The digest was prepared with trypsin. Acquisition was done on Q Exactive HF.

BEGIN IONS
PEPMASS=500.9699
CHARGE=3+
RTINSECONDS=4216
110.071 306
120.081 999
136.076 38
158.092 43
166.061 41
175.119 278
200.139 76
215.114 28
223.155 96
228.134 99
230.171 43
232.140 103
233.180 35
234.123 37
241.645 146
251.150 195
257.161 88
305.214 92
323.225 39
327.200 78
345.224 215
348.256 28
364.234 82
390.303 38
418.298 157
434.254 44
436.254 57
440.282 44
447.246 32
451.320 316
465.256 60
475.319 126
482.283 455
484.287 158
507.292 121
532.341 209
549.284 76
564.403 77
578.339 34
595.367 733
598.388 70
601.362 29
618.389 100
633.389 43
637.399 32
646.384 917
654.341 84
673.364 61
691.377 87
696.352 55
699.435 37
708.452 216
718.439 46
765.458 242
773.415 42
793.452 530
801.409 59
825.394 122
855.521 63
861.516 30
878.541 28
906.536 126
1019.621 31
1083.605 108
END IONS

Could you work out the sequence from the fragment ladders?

At charge 3+, a precursor m/z of 500.9699 gives a neutral mass of 1499.888 Da.

y fragments, read from the C-terminus, starting with one water and one proton (19.018):
y1 175.119: +156.101 = R
y2 232.140: +57.021 = G
y3 345.224: +113.084 = L/I
y4 482.283: +137.059 = H
y5 595.367: +113.084 = L/I
y6 708.452: +113.085 = L/I
y7 855.521: +147.069 = F
y(n) 1083.605: +228.084 = tentatively M + P, or N + N, order unknown
From: last y ion; to: whole peptide (MH+); difference: 417.29 = L/I with the terminal +304.21

b ions: N-terminus first, starting mass one proton (1.007):
b1 418.298: +417.291 = L/I with the terminal +304.21
b2 475.319: +57.021 = G
b3 532.341: +57.022 = G
b4 646.384: +114.043 = N
b5 793.452: +147.068 = F
b6 906.536: +113.084 = L/I
b7 1019.621: +113.085 = L/I

Sequence matched: (tmtpro)-LGGNFIIHIGR (theoretical mass 1499.890 Da). Caveat: nothing in these steps tells L from I.

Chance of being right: 99%
Labelled peaks:
110.07,imm H
120.08,imm F
158.09,y1-NH3
175.12,y1
215.11,y2-NH3
223.16,int. IH-CO
232.14,y2
241.65,y4 2+
251.15,int. IH
305.21,cleaved tag
345.22,y3
364.23,int. IIH
390.30,a1
418.30,b1
465.26,y4-NH3
475.32,b2
482.28,y4
532.34,b3
578.34,y5-NH3
595.37,y5
618.39,a4
646.38,b4
708.45,y6
765.46,a5
793.45,b5
855.52,y7
878.54,a6
906.54,b6
1019.62,b7
1083.61,y10